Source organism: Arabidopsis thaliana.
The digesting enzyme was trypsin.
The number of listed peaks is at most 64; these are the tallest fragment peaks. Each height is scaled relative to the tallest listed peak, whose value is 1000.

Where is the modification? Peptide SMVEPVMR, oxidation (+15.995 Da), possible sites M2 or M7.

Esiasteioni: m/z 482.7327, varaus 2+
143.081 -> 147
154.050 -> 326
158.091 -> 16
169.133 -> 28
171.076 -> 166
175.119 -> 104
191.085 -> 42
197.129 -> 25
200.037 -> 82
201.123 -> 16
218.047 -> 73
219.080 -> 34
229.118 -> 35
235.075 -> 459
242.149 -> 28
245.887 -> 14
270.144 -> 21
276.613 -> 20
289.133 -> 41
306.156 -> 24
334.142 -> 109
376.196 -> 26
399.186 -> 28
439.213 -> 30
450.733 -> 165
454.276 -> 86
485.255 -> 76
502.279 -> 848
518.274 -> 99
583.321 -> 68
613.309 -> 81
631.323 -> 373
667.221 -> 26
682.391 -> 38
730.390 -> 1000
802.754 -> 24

A fit to b2+ at 235.075, y4+ at 502.279 and y6+ at 730.390 is obtained with M2 and not with M7. The residue carrying it is M2: SM(+15.99)VEPVMR.

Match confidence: near certain
Assignments:
- y1-NH3+, 158.091
- internal PV-CO, 169.133
- b2-CH4SO+, 171.076
- y1+, 175.119
- internal PV, 197.129
- internal VE-CO, 201.123
- internal VE, 229.118
- b2+, 235.075
- b3-CH4SO+, 270.144
- y2-NH3+, 289.133
- y2+, 306.156
- b3+, 334.142
- b4-CH4SO+, 399.186
- y7++, 439.213
- precursor-CH4SO++, 450.733
- y4-NH3+, 485.255
- y4+, 502.279
- y5-H2O+, 613.309
- y5+, 631.323
- y6+, 730.390